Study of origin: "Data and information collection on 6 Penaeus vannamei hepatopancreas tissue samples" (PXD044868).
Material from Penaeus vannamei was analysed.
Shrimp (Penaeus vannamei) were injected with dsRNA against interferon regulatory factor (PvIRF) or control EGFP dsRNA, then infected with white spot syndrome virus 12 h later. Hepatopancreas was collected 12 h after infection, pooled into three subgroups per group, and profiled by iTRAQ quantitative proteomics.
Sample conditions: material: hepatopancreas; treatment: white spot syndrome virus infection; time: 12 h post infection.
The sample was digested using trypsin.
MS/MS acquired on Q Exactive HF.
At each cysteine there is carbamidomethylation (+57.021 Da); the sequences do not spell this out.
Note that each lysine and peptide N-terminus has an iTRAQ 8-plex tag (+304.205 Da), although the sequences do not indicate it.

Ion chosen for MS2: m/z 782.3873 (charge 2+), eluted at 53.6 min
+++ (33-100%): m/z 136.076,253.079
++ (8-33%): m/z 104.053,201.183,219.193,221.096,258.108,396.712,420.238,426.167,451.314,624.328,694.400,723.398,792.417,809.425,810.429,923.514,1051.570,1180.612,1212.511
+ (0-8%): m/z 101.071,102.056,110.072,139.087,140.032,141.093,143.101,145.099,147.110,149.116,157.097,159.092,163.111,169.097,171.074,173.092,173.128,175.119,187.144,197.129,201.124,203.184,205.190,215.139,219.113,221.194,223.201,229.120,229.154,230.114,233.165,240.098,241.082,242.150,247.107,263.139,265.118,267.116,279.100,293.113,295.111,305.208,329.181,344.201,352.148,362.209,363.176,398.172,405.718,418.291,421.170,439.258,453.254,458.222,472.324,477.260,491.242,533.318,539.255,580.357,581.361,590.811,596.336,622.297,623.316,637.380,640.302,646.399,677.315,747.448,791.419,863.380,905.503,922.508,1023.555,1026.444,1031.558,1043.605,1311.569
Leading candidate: DGFVSLQEYMA
Certainty: 99%
Competing matches: none
Modifications: only the fixed ones
Molecular formula: C63[13C]7H106N15[15N]O22S
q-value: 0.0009
Organism: Penaeus vannamei
Termini: one end was not made by the enzyme
Residues the ladder does not order: M10-A11
Labelled peaks:
imm Y: 136.076
b5+: 810.429
b4+: 723.398
b3+: 624.328
b5-H2O+: 792.417
b8+: 1180.612
b6+: 923.514
imm M: 104.053
y2+: 221.096
b1+: 420.238
b7+: 1051.570
b6-H2O+: 905.503
imm Q: 101.071
a3+: 596.336
imm E: 102.056
b2+: 477.260
int SLQ: 329.181
int QEY: 421.170
int SLQE: 458.222